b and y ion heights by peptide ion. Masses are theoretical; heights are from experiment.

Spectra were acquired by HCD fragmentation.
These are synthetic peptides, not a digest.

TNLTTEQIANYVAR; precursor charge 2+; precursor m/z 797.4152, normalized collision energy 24
(693.368 100) "y6"
(216.098 99) "b2"
(1164.601 60) "y10"
(1265.648 60) "y11"
(329.182 51) "b3"
(806.452 50) "y7"
(934.510 49) "y8"
(1063.553 39) "y9"
(622.331 38) "y5"
(430.230 35) "b4"
(246.156 30) "y2"
(345.224 22) "y3"
(508.288 21) "y4"
(689.870 15) "y12^2+"
(901.463 15) "b8"
(175.119 14) "y1"
(1378.733 12) "y12"
(660.320 10) "b6"
(531.277 6) "b5"
(1249.606 6) "b11"
(633.328 6) "y11^2+"
(1348.674 4) "b12"
(972.500 4) "b9"
(582.804 4) "y10^2+"
(532.280 2) "y9^2+"
(1086.543 2) "b10"
(746.891 2) "y13^2+"
(467.759 1) "y8^2+"
(1419.711 1) "b13"

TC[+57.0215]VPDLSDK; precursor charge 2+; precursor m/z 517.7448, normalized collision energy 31
(674.336 100) "y6"
(262.086 56) "b2"
(773.404 38) "y7"
(462.256 15) "y4"
(349.172 8) "y3"
(361.154 7) "b3"
(577.283 5) "y5"
(262.140 3) "y2"
(933.435 3) "y8"
(337.671 3) "y6^2+"
(147.113 2) "y1"
(467.221 1) "y8^2+"
(387.206 1) "y7^2+"
(458.207 1) "b4"
(573.234 1) "b5"

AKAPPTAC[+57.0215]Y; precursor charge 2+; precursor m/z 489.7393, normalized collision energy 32
(708.302 100) "y6"
(342.112 87) "y2"
(182.081 79) "y1"
(637.367 60) "b7"
(200.139 55) "b2"
(566.330 42) "b6"
(611.249 41) "y5"
(797.397 25) "b8"
(271.176 23) "b3"
(779.339 23) "y7"
(413.149 9) "y3"
(368.229 9) "b4"
(319.187 4) "b7^2+"
(399.202 4) "b8^2+"
(514.197 3) "y4"
(283.668 3) "b6^2+"
(465.282 3) "b5"
(907.434 3) "y8"

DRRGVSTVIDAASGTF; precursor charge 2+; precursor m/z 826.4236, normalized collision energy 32
(550.296 100) "b10^2+"
(768.910 29) "y15^2+"
(492.783 15) "b9^2+"
(585.815 8) "b11^2+"
(621.333 8) "b12^2+"
(743.884 7) "b15^2+"
(166.086 6) "y1"
(693.360 6) "b14^2+"
(267.134 5) "y2"
(664.849 5) "b13^2+"
(436.241 4) "b8^2+"
(1099.585 3) "b10"
(1224.611 2) "y13"
(553.262 2) "y6"
(428.236 1) "b3"
(1241.660 1) "b12"

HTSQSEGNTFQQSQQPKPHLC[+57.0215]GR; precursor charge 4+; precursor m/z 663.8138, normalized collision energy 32
(739.367 100) "y6"
(964.515 73) "y8"
(654.336 47) "y11^2+"
(782.394 43) "y13^2+"
(239.114 37) "b2"
(718.365 37) "y12^2+"
(841.344 31) "b8"
(471.699 30) "b9^2+"
(454.204 29) "b4"
(855.928 28) "y14^2+"
(482.761 27) "y8^2+"
(392.171 23) "y3"
(670.279 22) "b6"
(642.314 20) "y5"
(942.391 18) "b9"
(727.301 16) "b7"
(175.119 14) "y1"
(370.187 13) "y6^2+"
(541.237 12) "b5"
(505.255 12) "y4"
(326.146 12) "b3"
(232.140 11) "y2"
(1307.664 9) "y11"

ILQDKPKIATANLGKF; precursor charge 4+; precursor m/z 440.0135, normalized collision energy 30
(351.203 100) "y3"
(227.175 48) "b2"
(464.287 40) "y4"
(166.086 30) "y1"
(294.181 27) "y2"
(578.330 21) "y5"
(232.647 12) "y4^2+"
(355.234 11) "b3"
(468.273 11) "y13^3+"
(647.380 9) "b12^2+"
(470.261 5) "b4"
(554.840 5) "b10^2+"
(289.668 5) "y5^2+"
(649.367 5) "y6"
(590.358 4) "b11^2+"
(412.255 4) "b7^2+"
(504.316 3) "b9^2+"
(823.504 3) "b7"
(548.654 3) "y15^3+"
(370.229 3) "b10^3+"
(750.414 3) "y7"
(598.356 2) "b5"
(701.906 2) "y13^2+"
(821.452 2) "y8"
(1007.625 1) "b9"
(299.682 1) "b5^2+"
(325.187 1) "y6^2+"
(510.959 1) "y14^3+"
(467.771 1) "y9^2+"
(336.546 1) "b9^3+"
(176.105 1) "y3^2+"

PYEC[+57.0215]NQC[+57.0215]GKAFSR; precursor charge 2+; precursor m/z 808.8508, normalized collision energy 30
(678.793 100) "y11^2+"
(1356.578 98) "y11"
(760.324 98) "y12^2+"
(1227.536 86) "y10"
(825.404 83) "y7"
(480.257 81) "y4"
(261.123 76) "b2"
(1067.505 74) "y9"
(665.373 57) "y6"
(390.166 56) "b3"
(409.219 52) "y3"
(953.462 47) "y8"
(614.271 46) "y10^2+"
(262.151 40) "y2"
(175.119 23) "y1"
(608.352 22) "y5"
(550.197 21) "b4"
(1519.642 20) "y12"
(792.298 18) "b6"
(1137.445 17) "b9"
(1208.482 8) "b10"
(534.256 7) "y9^2+"
(664.240 6) "b5"

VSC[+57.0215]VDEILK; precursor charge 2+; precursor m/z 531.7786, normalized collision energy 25
(876.450 100) "y7"
(963.482 99) "y8"
(438.728 97) "y7^2+"
(482.244 72) "y8^2+"
(187.108 60) "b2"
(716.419 47) "y6"
(147.113 40) "y1"
(617.350 38) "y5"
(347.138 13) "b3"
(260.197 11) "y2"
(502.324 8) "y4"
(446.207 6) "b4"